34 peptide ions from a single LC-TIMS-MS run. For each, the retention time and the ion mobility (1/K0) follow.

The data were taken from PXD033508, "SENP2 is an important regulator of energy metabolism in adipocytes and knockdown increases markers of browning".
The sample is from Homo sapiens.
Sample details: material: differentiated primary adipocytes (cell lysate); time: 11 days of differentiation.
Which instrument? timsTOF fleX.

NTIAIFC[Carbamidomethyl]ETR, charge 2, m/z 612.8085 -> 1/K0 0.875, RT 34.1 min
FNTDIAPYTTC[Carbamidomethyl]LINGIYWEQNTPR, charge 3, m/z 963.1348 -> 1/K0 1.085, RT 77.1 min
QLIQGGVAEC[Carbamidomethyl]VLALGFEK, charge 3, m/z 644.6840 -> 1/K0 0.891, RT 72.0 min
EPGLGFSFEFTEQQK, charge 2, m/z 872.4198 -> 1/K0 1.058, RT 56.1 min
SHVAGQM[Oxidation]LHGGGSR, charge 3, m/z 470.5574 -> 1/K0 0.761, RT 3.8 min
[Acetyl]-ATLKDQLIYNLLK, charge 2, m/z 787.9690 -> 1/K0 1.030, RT 75.3 min
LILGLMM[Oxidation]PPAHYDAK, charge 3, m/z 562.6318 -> 1/K0 0.892, RT 43.9 min
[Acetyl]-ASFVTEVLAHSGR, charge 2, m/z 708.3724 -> 1/K0 0.994, RT 75.5 min
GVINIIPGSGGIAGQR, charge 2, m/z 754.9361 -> 1/K0 1.003, RT 42.2 min
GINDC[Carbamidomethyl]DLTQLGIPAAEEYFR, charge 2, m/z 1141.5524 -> 1/K0 1.208, RT 69.1 min
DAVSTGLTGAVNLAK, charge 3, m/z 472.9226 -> 1/K0 0.793, RT 38.0 min
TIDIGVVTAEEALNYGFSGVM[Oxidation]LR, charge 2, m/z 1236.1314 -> 1/K0 1.412, RT 79.8 min
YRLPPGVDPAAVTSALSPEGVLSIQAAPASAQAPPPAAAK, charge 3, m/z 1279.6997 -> 1/K0 1.156, RT 64.0 min
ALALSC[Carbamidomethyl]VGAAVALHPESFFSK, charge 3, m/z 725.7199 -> 1/K0 0.994, RT 66.1 min
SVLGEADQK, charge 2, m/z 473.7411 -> 1/K0 0.790, RT 6.2 min
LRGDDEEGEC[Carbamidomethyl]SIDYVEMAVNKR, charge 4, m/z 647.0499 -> 1/K0 0.886, RT 39.8 min
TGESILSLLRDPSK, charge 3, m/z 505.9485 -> 1/K0 0.781, RT 51.6 min
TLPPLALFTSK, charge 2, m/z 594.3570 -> 1/K0 0.868, RT 61.0 min
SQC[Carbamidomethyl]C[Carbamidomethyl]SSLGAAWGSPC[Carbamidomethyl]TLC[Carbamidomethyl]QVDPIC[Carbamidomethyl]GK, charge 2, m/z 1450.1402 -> 1/K0 1.353, RT 50.1 min
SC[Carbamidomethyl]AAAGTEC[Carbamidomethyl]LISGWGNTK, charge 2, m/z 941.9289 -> 1/K0 1.089, RT 39.8 min
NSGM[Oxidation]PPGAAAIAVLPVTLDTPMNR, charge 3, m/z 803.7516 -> 1/K0 1.075, RT 61.4 min
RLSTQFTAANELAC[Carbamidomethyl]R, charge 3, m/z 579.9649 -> 1/K0 0.837, RT 25.4 min
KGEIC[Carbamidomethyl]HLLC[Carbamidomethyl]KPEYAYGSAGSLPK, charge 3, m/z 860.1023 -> 1/K0 0.997, RT 28.5 min
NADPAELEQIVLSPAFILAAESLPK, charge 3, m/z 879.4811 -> 1/K0 1.107, RT 80.9 min
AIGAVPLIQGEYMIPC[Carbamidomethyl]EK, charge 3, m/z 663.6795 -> 1/K0 0.902, RT 56.3 min
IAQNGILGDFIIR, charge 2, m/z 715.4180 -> 1/K0 1.002, RT 64.1 min
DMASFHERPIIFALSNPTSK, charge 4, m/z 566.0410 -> 1/K0 0.829, RT 49.0 min
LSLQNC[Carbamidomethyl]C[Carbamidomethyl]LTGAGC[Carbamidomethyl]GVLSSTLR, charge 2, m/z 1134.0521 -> 1/K0 1.222, RT 49.1 min
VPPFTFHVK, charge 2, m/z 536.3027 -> 1/K0 0.858, RT 31.3 min
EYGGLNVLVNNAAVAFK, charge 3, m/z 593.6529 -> 1/K0 0.835, RT 65.9 min
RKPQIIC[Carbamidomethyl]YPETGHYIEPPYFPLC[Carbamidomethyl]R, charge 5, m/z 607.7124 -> 1/K0 0.918, RT 45.6 min
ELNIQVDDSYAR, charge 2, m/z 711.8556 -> 1/K0 0.967, RT 28.9 min
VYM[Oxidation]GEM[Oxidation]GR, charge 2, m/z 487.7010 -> 1/K0 0.767, RT 4.4 min
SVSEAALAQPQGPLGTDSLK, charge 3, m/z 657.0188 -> 1/K0 0.894, RT 34.5 min